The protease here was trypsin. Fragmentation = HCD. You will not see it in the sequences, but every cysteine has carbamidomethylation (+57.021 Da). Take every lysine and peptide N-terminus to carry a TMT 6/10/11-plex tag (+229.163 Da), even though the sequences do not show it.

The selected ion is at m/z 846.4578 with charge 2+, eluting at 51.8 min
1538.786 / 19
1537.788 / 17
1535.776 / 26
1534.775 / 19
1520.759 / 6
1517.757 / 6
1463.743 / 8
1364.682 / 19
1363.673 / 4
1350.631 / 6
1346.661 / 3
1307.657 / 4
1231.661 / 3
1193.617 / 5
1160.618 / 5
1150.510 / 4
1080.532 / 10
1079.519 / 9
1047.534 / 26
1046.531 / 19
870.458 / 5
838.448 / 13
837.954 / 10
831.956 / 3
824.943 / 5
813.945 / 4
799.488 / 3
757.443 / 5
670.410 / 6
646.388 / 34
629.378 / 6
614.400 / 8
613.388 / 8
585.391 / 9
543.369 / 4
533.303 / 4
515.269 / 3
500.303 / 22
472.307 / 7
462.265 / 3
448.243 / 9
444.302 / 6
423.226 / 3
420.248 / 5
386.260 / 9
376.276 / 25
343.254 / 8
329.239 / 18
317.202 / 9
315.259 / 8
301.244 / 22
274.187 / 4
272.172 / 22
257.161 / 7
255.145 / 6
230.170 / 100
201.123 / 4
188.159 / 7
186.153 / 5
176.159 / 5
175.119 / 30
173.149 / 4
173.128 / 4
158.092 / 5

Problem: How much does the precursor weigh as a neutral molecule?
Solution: (m/z − 1.00728) × 2 = 1690.901 Da.

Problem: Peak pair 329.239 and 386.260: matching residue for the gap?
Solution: They sit 57.021 apart, and that matches glycine (G) (residue mass 57.021).

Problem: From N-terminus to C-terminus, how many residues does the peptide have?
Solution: It has 15 residues.

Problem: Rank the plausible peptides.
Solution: VGNLGSSSDLASTVR
Reliability: high, 99%

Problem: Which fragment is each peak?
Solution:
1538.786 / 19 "unknown"
1537.788 / 17 "unknown"
1535.776 / 26 "unknown"
1534.775 / 19 "unknown"
1520.759 / 6 "unknown"
1517.757 / 6 "unknown"
1463.743 / 8 "unknown"
1364.682 / 19 "unknown"
1363.673 / 4 "y14"
1350.631 / 6 "unknown"
1346.661 / 3 "y14-NH3"
1307.657 / 4 "unknown"
1231.661 / 3 "unknown"
1193.617 / 5 "unknown"
1160.618 / 5 "unknown"
1150.510 / 4 "unknown"
1080.532 / 10 "unknown"
1079.519 / 9 "unknown"
1047.534 / 26 "unknown"
1046.531 / 19 "b9"
870.458 / 5 "unknown"
838.448 / 13 "precursor-NH3 2+ 13C"
837.954 / 10 "precursor-NH3 2+"
831.956 / 3 "unknown"
824.943 / 5 "unknown"
813.945 / 4 "unknown"
799.488 / 3 "unknown"
757.443 / 5 "b6"
670.410 / 6 "b5"
646.388 / 34 "y6"
629.378 / 6 "unknown"
614.400 / 8 "unknown"
613.388 / 8 "b4"
585.391 / 9 "a4"
543.369 / 4 "unknown"
533.303 / 4 "y5"
515.269 / 3 "unknown"
500.303 / 22 "b3"
472.307 / 7 "a3"
462.265 / 3 "y4"
448.243 / 9 "unknown"
444.302 / 6 "unknown"
423.226 / 3 "unknown"
420.248 / 5 "unknown"
386.260 / 9 "b2"
376.276 / 25 "unknown"
343.254 / 8 "unknown"
329.239 / 18 "b1"
317.202 / 9 "unknown"
315.259 / 8 "unknown"
301.244 / 22 "a1"
274.187 / 4 "y2"
272.172 / 22 "unknown"
257.161 / 7 "y2-NH3"
255.145 / 6 "unknown"
230.170 / 100 "tag ion"
201.123 / 4 "unknown"
188.159 / 7 "unknown"
186.153 / 5 "unknown"
176.159 / 5 "unknown"
175.119 / 30 "y1"
173.149 / 4 "unknown"
173.128 / 4 "unknown"
158.092 / 5 "y1-NH3"

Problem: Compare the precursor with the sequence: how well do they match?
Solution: The expected m/z is 846.4599, making the error -2.5 ppm.

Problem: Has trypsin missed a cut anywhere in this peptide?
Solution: No missed sites.

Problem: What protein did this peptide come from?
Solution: Cytoskeleton-associated protein 4 (Ckap4, Q8BMK4, Mus musculus), residues 435 to 449.

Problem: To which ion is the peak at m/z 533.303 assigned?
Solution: m/z 533.303 is labelled y5, which refers to the last 5 residues (ASTVR), charge 1+.